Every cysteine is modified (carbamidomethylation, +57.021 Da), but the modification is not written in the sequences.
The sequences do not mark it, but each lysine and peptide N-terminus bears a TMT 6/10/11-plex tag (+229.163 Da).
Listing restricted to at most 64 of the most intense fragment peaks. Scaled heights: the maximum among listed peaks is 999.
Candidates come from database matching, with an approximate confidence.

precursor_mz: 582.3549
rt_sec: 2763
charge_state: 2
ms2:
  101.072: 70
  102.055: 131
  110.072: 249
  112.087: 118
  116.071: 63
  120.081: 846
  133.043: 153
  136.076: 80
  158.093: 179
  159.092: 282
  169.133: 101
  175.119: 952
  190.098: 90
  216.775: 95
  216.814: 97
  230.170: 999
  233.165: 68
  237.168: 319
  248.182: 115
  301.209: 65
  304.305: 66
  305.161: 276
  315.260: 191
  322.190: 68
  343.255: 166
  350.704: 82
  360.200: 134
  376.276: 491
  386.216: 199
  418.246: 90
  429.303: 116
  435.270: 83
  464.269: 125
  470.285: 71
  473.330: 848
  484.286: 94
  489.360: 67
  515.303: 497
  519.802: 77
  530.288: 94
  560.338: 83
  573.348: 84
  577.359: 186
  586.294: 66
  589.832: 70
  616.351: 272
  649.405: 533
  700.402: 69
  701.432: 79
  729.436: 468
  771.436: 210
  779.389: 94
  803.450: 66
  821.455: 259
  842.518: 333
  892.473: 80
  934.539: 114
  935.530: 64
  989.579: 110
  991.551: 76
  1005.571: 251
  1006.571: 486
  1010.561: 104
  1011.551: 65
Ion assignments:
y1: 175.119
y2: 322.190
y3: 435.270
y5: 649.405
y7: 821.455
b1: 343.255
b3: 515.303
b4: 616.351
b5: 729.436
b6: 842.518
y1-NH3: 158.093
y2-NH3: 305.161
y3-NH3: 418.246
y7-H2O: 803.450
a1: 315.260
p-H2O++: 573.348
imm(R-NH3): 112.087
imm(F): 120.081
cleaved tag: 230.170
Rank 1: IGDTILFR (confident, 99%)
Molecular formula: C51[13C]4H91N12[15N]O14; From protein: NADH-cytochrome b5 reductase 2 (Cyb5r2, Q6AY12); Location: 111-118; Precursor neutral mass: 1162.695 Da

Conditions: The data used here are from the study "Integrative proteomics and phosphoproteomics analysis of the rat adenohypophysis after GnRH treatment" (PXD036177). The sample derives from Rattus norvegicus. Experimental condition: material: adenohypophysis; multiplexed conditions: negative control and GnRH (gonadorelin) treated. Digestion protease: trypsin. The peptide ions were fragmented by HCD; the mass spectrometer was Q Exactive HF.